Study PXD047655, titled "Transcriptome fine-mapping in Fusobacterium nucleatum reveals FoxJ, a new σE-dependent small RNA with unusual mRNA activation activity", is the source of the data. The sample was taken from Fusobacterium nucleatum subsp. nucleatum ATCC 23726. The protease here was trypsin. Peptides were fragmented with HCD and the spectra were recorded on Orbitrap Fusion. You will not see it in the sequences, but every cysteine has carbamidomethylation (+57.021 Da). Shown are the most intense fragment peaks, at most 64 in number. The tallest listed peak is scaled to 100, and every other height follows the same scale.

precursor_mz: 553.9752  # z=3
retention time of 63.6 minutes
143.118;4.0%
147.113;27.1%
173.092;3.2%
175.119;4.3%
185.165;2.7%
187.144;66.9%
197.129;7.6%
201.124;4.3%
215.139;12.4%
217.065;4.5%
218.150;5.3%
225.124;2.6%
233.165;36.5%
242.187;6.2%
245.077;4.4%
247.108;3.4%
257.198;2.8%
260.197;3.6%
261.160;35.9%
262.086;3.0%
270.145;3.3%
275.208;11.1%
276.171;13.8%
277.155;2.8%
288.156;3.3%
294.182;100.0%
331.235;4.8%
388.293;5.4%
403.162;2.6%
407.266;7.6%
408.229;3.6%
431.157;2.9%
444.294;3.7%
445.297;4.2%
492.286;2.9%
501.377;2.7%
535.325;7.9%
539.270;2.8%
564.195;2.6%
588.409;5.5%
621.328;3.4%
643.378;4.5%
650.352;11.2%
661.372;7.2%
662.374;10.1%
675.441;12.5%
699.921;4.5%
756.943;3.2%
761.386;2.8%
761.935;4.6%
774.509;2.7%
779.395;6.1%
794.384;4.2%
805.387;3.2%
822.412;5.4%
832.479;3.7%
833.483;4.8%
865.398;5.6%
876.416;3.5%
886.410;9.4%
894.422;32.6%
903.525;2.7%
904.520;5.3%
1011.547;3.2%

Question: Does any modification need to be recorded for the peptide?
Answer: Yes, modified as follows: oxidation on M1.

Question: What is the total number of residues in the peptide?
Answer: Number of residues: 14.

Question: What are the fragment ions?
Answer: 147.113 -> y1 +K; 275.208 -> y2 +K; 388.293 -> y3 +I; 501.377 -> y4 +I; 588.409 -> y5 +S; 675.441 -> y6 +S; 774.509 -> y7 +V; 643.378 -> y11^2+; 699.921 -> y12^2+ +I; 756.943 -> y13^2+ +N; 262.086 -> b2 +M[Oxidation]N; 886.410 -> b7; 257.198 -> y2-H2O; 822.412 -> b7-CH4SO

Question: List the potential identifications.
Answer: M[Oxidation]NIRPEEVSSIIKK
Chance of being right: 0.99
Lower-ranked matches: n/a

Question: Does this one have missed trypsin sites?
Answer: 1, on the C-terminal side of K13.